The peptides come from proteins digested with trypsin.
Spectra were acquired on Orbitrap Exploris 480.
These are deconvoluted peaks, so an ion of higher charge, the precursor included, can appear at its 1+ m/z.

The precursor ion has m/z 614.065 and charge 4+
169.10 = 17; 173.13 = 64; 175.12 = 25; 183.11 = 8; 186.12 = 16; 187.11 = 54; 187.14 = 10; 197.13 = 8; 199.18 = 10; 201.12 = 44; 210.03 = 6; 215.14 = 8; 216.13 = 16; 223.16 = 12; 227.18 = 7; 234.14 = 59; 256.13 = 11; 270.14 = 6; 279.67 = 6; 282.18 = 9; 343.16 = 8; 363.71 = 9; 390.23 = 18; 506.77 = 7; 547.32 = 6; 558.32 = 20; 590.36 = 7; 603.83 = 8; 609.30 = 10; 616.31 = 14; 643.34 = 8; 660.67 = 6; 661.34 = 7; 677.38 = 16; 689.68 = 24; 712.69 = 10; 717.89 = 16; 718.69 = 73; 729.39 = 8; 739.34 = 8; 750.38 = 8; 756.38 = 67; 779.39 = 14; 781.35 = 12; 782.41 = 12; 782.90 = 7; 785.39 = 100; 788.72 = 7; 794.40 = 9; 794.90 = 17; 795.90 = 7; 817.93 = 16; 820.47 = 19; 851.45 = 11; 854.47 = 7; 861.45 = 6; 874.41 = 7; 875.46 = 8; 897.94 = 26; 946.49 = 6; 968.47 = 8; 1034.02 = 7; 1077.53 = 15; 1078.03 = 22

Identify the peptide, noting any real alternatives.
VSLSSK(+57.02)C(+57.02)AEIDREMISSLGVSK
P(correct): 85%

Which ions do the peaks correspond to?
b2-H2O	169.10
internal SL-CO	173.13
internal SL-H2O	183.11
b2	187.11
internal SL	201.12
y2-H2O	216.13
y2	234.14
b3-H2O	282.18
y4	390.23
y6	590.36
y11^2	603.83
y17^3	660.67
y12^2	661.34
y7	677.38
y18^3	689.68
y13^2	717.89
y19^3	718.69
y20^3	756.38
y14^2	782.41
y21^3	785.39
y15^2	817.93
y16^2	897.94
y18^2	1034.02
y19^2	1077.53
y19^2 isotope	1078.03

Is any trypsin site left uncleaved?
After R12; 1 in total.

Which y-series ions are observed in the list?
y2, y4, y6, y7, y11, y12, y13, y14, y15, y16, y17, y18, y19, y20 and y21.